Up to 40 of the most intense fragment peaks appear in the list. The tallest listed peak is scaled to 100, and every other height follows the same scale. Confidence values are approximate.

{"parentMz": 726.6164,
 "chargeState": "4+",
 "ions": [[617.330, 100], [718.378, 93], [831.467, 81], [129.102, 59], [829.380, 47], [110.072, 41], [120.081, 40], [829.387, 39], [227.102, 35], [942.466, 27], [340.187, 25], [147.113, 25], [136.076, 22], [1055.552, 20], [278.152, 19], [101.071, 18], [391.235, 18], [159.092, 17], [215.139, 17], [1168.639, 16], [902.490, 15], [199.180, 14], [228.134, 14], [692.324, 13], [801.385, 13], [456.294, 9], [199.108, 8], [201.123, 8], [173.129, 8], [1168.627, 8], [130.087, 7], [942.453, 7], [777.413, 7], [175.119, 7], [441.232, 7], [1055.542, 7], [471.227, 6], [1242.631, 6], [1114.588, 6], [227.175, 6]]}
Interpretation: KEEGFTHILLSSQTSDNNALTPEIMK
Reliability: good, 90%
Close rivals: none close
Elemental formula: C125H203N33O44S | Theoretical neutral mass: 2902.4382 Da | Mass error: -0.6 ppm | Bonds covered: 12 of 25 | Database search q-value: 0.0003 | From protein: Chromodomain Y-like protein 2 (CDYL2, Q8N8U2) | Position in protein: 256-281 | Protein's organism: Homo sapiens | Observed mass: 2902.436 Da | Residues whose order the peaks leave open: K1-T6, S11-N18, P22-E23
Peak identities:
m/z 617.33: y(5)
m/z 718.38: y(6)
m/z 831.47: y(7)
m/z 129.10: y(1)-18
m/z 110.07: immonium H
m/z 120.08: immonium F
m/z 829.39: b(7)
m/z 227.10: internal-PE
m/z 942.47: b(8)
m/z 340.19: internal-PEI
m/z 147.11: y(1)
m/z 1055.55: b(9)
m/z 278.15: y(2)
m/z 101.07: immonium Q
m/z 391.24: y(3)
m/z 215.14: internal-LT
m/z 1168.64: b(10)
m/z 902.49: y(8)
m/z 199.18: internal-IL-28
m/z 692.32: b(6)
m/z 801.39: a(7)
m/z 199.11: internal-TP
m/z 201.12: internal-LS
m/z 173.13: internal-LS-28
m/z 130.09: y(1)-17
m/z 777.41: b(14)-18(2+)
m/z 441.23: internal-LTPE
m/z 471.23: internal-PEIM
m/z 227.18: internal-IL

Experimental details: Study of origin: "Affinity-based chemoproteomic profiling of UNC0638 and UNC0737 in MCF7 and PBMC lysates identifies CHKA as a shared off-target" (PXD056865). The sample under study is from Homo sapiens. Affinity-based chemoproteomics was used to find protein targets of the G9a/GLP inhibitor UNC0638 and its inactive control UNC0737. A biotinylated UNC0638 analogue on streptavidin beads enriched binders from MCF7 or PBMC lysates pre-incubated with DMSO, UNC0638 or UNC0737 as competitors. The sample: strain: MCF7; material: whole cell lysate; extract: affinity pull-down on immobilised UNC0965 (biotinylated UNC0638). Proteins were subjected to digestion with trypsin. MS/MS acquired on Q Exactive. Peaks come from MaxQuant's processed lists, in which most multiply charged fragments are given as 1+.